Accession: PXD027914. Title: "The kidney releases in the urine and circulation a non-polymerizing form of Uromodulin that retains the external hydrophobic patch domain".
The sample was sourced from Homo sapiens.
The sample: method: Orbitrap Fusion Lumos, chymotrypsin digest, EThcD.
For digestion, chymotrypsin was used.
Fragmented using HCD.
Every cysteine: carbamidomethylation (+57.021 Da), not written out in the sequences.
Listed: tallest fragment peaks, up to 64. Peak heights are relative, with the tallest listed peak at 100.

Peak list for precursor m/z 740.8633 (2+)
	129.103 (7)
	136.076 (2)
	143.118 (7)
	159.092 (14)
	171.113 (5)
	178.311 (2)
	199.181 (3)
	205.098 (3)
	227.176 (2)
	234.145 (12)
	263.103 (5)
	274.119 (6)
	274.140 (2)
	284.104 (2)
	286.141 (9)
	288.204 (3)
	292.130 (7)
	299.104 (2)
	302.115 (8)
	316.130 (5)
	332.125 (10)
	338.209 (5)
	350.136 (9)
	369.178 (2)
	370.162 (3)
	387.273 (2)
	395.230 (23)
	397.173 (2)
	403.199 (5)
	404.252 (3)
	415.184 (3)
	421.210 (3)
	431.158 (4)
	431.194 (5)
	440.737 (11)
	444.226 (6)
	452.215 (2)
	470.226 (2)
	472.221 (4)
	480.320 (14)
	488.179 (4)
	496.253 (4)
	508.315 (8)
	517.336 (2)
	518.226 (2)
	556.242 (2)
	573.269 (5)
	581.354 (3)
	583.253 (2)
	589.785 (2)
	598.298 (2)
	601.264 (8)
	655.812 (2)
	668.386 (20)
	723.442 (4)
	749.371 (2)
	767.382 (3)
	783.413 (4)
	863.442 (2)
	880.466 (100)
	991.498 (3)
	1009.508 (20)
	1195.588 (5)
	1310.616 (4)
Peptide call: GLDWEPDSGHVRL
Chance of being right: 0.99
Other possibilities: -
Chemical formula: C65H97N19O21 | Monoisotopic mass: 1479.7106 Da | Error: +0.9 ppm | Explained intensity: 62% | Bond coverage: 9 of 12 | Source protein: Cadherin-16 (CDH16, O75309)
Marked peaks:
880.466: y8+
668.386: y6+
1009.508: y9+
159.092: imm(W)
440.737: y8++
286.141: b3+
302.115: internal DW
601.264: b5+
143.118: a2+
444.226: a4+
274.119: internal DW-CO
171.113: b2+
1195.588: y10+
316.130: internal WE
573.269: a5+
1310.616: y11+
472.221: b4+
496.253: y9-H2O++
431.158: internal DWE
783.413: y7+
991.498: y9-H2O+
288.204: y2+
581.354: y5+
863.442: y8-NH3+
583.253: b5-H2O+
655.812: y11++
589.785: y10-NH3++
387.273: y3+
598.298: y10++